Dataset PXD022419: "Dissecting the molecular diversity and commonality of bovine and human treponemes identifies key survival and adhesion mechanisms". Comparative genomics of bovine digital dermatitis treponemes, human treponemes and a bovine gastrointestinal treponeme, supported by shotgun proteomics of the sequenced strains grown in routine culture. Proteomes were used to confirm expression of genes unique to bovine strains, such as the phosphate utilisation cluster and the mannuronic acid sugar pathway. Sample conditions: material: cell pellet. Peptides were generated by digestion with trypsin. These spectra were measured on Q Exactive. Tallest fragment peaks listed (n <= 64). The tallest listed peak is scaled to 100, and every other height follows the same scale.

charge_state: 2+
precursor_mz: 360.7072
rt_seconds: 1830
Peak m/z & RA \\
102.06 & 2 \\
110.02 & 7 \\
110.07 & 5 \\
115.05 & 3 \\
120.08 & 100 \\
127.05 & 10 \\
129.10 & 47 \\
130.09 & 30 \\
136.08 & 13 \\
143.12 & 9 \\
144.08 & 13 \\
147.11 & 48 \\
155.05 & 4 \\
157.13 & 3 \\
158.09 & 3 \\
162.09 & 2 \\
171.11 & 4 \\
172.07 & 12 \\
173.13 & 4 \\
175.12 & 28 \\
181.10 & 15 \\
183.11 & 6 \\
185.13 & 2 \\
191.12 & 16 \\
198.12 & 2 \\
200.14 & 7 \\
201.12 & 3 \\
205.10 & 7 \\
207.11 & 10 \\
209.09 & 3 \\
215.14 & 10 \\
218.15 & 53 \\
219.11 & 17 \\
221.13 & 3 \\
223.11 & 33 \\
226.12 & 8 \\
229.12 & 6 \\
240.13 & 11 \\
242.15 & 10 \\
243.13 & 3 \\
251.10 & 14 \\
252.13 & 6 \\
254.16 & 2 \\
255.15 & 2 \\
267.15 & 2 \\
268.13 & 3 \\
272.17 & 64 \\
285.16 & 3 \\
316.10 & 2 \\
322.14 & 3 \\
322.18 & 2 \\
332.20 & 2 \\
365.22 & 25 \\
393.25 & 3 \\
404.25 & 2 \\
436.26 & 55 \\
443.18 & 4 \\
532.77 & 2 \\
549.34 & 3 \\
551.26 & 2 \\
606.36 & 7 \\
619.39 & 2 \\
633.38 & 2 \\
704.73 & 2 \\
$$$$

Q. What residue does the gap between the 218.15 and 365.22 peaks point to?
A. The separation is 147.07, consistent with phenylalanine (F) at residue mass 147.07.

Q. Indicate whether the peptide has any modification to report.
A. Nope.

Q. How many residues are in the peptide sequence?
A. The peptide is 7 residues long.

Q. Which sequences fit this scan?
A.
* NGLAFAK - 0.99

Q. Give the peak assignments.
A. 120.08 is immonium F | 436.26 is y4 | 218.15 is y2 | 147.11 is y1 | 129.10 is y1-H2O | 130.09 is y1-NH3 | 365.22 is y3 | 219.11 is internal AF | 191.12 is internal AF-CO | 144.08 is a2 | 172.07 is b2 | 242.15 is internal GLA | 143.12 is internal GL-CO | 606.36 is y6 | 200.14 is y2-H2O | 155.05 is b2-NH3 | 171.11 is internal GL | 201.12 is y2-NH3 | 285.16 is b3 | 549.34 is y5 | 157.13 is internal LA-CO | 268.13 is b3-NH3 | 185.13 is internal LA | 267.15 is b3-H2O